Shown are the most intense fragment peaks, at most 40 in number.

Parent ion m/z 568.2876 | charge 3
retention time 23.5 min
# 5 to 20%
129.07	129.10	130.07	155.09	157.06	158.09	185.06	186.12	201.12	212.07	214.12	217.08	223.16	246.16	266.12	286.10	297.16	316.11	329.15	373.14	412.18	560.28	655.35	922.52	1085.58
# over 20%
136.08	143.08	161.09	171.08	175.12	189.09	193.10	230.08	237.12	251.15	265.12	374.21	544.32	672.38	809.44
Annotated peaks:
ion	m/z
Imm-Y	136.08
y1-NH3	158.09
a2	161.09
b2-H2O	171.08
y1	175.12
int. NV-CO	186.12
b2	189.09
int. VT	201.12
int. NV	214.12
int. TD	217.08
int. LH-CO	223.16
int. DN	230.08
int. TY-CO	237.12
int. LH	251.15
int. TY	265.12
int. HQ	266.12
b3-H2O	286.10
int. DNV	329.15
y3	374.21
y5	544.32
y6-NH3	655.35
y6	672.38
y7	809.44
y8	922.52
y9	1085.58
Matches:
  STDNVTYLHQGIAQR - secure
Formula: C72H115N23O25 | Explained intensity: 73% | Backbone bonds with an ion: 8 of 14 | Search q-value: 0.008 | Measured neutral mass: 1701.841 Da | Order not fixed by the main ion series: S1-T2, D3-T6, G11-I12, A13-Q14

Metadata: Conditions of this sample: organism: Pseudomonas aeruginosa; strain: PAO1; material: cells. Proteolysis: trypsin. Tandem mass spectra were obtained on Q Exactive HF by means of HCD fragmentation.